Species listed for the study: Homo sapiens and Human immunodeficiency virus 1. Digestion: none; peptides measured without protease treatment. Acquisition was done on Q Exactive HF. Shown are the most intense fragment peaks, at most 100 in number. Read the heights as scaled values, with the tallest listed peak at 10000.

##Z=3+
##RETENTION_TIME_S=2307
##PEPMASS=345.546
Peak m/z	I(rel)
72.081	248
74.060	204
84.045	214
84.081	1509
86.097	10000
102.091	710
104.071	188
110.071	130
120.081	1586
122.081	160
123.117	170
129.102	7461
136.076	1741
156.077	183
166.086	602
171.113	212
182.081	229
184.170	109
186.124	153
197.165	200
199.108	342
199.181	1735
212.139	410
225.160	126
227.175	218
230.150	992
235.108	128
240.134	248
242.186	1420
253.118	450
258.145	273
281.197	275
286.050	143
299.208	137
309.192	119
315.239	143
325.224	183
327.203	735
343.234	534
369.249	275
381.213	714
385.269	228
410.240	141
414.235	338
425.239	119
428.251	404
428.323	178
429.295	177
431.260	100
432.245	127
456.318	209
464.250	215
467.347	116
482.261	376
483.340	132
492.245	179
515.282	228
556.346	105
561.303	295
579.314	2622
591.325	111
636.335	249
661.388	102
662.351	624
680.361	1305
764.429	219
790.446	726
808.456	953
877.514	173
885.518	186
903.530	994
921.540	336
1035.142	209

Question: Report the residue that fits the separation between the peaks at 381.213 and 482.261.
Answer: The residue matching the gap of 101.048 is threonine (T), residue mass 101.048.

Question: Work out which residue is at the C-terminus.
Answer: F, phenylalanine.

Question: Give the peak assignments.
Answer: [(166.086, "y1"), (253.118, "y2"), (381.213, "y3"), (482.261, "y4"), (579.314, "y5"), (680.361, "y6"), (808.456, "y7"), (921.540, "y8"), (227.175, "b2"), (456.318, "b4"), (235.108, "y2-H2O"), (464.250, "y4-H2O"), (561.303, "y5-H2O"), (662.351, "y6-H2O"), (790.446, "y7-H2O"), (903.530, "y8-H2O"), (199.181, "a2"), (428.323, "a4"), (171.113, "internal-TP-CO"), (199.108, "internal-TP"), (212.139, "internal-KT-H2O"), (230.150, "internal-KT"), (242.186, "internal-IK"), (309.192, "internal-KTP-H2O"), (325.224, "internal-IKT-H2O"), (327.203, "internal-KTP"), (343.234, "internal-IKT"), (414.235, "internal-PTKS"), (428.251, "internal-KTPT"), (74.060, "Imm-T"), (84.081, "Imm-K-NH3"), (86.097, "Imm-L/I"), (120.081, "Imm-F")]

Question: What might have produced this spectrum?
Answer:
  LIKTPTKSF	very strong

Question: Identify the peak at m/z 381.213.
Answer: Peak at m/z 381.213, assigned y3: the last 3 residues (KSF), charge 1+.

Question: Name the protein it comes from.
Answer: Pleckstrin homology domain-containing family F member 2 (PLEKHF2, Q9H8W4, Homo sapiens), residues 101 to 109.